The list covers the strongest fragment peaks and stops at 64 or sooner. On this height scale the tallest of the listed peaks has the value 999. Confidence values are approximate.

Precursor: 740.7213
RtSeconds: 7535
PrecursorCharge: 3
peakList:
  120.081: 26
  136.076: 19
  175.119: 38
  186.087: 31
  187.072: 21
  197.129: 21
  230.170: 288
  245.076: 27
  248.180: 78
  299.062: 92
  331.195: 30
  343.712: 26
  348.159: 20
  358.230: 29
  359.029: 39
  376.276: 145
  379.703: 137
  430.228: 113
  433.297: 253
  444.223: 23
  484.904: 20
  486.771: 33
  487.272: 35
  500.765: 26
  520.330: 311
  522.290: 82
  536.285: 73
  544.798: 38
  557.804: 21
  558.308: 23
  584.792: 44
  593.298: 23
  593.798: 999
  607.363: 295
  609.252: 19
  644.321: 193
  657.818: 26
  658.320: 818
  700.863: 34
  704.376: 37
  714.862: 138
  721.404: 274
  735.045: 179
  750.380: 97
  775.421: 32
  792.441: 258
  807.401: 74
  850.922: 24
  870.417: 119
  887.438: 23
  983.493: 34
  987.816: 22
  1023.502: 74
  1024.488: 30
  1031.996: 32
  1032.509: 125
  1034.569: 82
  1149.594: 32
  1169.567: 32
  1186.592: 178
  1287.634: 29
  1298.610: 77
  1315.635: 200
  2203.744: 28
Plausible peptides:
  (tmt)-QERDELADEIANSSGK(tmt) - 0.99
Modifications: a TMT 6/10/11-plex tag on the N-terminus and a TMT 6/10/11-plex tag on K16
Monoisotopic mass: 2219.1435 Da
Mass error: -0.7 ppm
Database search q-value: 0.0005
Source protein: Myosin-9 (MYH9, P35579)
Species: Homo sapiens
Residues the ladder does not order: R3-D4
Fragment annotation: 186.087 [int AN], 187.072 [int AD], 230.170 [intact tag], 245.076 [int DE], 358.230 [b1], 376.276 [y1], 379.703 [b4++], 433.297 [y2], 444.223 [b5++], 487.272 [b2], 500.765 [b6++], 520.330 [y3], 536.285 [b7++], 584.792 [b8-H2O++], 593.798 [b8++], 607.363 [y4], 658.320 [b9++], 704.376 [y5-NH3], 714.862 [b10++], 721.404 [y5], 735.045 [precursor-NH3+++], 750.380 [b11++], 775.421 [y6-NH3], 792.441 [y6], 807.401 [b12++], 850.922 [b13++], 870.417 [b5-NH3], 887.438 [b5], 983.493 [b6-NH3], 1034.569 [y8], 1149.594 [y9], 1169.567 [b8-NH3], 1186.592 [b8], 1287.634 [a9], 1298.610 [b9-NH3], 1315.635 [b9]

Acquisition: Organism(s): Homo sapiens. Sample details: material: lung tissue; clinical group: never-smoker lung adenocarcinoma without EGFR or ALK alteration; extract: tryptic peptides, high-pH reversed-phase fraction, global proteome; fraction: 9. Digestion was done with trypsin. Setup: Q Exactive, HCD.